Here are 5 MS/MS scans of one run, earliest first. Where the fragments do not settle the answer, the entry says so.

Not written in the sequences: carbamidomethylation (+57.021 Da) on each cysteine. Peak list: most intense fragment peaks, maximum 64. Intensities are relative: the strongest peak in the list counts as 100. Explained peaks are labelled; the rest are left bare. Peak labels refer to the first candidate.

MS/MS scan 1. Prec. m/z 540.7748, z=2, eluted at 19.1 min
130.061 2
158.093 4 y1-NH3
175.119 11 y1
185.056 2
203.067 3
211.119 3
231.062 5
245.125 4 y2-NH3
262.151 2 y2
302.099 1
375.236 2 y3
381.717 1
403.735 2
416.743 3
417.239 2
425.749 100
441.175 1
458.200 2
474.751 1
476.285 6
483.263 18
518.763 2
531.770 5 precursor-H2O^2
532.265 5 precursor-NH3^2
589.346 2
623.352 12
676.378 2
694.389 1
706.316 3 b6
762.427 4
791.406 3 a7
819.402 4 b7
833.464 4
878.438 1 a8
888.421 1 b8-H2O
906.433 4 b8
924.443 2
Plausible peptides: {"FARSDELSR": 0.65}

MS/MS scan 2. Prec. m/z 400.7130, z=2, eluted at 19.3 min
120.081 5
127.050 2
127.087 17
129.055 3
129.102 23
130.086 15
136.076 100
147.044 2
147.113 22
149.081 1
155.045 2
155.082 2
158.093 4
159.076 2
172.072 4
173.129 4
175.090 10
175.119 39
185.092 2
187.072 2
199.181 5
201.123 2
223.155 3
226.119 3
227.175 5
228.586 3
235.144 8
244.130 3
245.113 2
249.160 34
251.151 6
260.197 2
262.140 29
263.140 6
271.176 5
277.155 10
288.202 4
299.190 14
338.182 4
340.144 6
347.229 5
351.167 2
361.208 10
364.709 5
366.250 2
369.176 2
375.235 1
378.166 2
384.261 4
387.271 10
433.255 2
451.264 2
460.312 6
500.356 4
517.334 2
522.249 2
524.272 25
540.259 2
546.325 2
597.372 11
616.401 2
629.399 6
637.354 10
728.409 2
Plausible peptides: unassigned

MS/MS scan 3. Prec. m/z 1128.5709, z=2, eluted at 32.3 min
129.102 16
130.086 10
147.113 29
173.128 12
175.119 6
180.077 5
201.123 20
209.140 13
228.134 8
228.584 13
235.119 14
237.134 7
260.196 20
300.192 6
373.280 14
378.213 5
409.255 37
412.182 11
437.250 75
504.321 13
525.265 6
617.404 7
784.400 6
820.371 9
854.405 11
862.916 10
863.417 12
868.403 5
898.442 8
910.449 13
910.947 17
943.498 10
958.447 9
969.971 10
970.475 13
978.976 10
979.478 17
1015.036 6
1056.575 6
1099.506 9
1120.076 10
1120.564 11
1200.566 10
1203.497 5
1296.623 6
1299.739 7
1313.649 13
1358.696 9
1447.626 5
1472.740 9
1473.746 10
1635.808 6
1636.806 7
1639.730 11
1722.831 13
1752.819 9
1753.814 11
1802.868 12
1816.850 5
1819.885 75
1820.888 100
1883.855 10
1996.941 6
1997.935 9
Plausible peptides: no confident match

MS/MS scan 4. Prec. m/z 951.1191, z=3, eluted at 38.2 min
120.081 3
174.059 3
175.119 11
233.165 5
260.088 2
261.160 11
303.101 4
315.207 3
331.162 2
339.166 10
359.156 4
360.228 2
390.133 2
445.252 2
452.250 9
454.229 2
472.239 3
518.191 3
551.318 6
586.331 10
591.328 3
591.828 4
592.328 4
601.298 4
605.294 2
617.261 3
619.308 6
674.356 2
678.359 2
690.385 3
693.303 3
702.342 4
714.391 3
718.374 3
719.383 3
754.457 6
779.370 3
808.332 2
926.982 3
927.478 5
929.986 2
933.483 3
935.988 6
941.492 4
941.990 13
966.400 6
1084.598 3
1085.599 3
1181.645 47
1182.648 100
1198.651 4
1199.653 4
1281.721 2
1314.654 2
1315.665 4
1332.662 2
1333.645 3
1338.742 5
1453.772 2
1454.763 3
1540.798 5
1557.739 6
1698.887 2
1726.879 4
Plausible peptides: no confident match

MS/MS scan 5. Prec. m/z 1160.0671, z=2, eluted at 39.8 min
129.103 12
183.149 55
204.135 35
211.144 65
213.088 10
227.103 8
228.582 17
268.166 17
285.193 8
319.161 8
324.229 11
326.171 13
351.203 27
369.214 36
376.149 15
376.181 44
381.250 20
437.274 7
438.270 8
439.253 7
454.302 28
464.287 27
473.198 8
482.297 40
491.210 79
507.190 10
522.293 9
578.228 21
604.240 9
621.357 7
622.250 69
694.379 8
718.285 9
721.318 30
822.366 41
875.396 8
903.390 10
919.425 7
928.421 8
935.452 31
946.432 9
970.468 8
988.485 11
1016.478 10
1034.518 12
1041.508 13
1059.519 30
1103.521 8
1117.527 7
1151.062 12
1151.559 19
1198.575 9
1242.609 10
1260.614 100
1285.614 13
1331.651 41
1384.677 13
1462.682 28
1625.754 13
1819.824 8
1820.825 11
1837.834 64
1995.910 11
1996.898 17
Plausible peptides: unknown

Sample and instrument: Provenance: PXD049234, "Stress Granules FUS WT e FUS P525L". Source species: Homo sapiens. The study characterises the protein content of stress granules in a neural human cell model carrying wild-type FUS or the ALS-linked FUS P525L mutant. Stress granules induced by arsenite were immunoprecipitated through GFP-tagged G3BP1, with beads-only controls, in triplicate. The sample: material: stress granule immunoprecipitate; genotype: FUS P525L; treatment: anti-GFP pull-down (GFP-G3BP1); stress: sodium arsenite 0.5 mM. Enzyme used for proteolysis: trypsin. MS2 spectra: HCD, acquired on Orbitrap Exploris 480.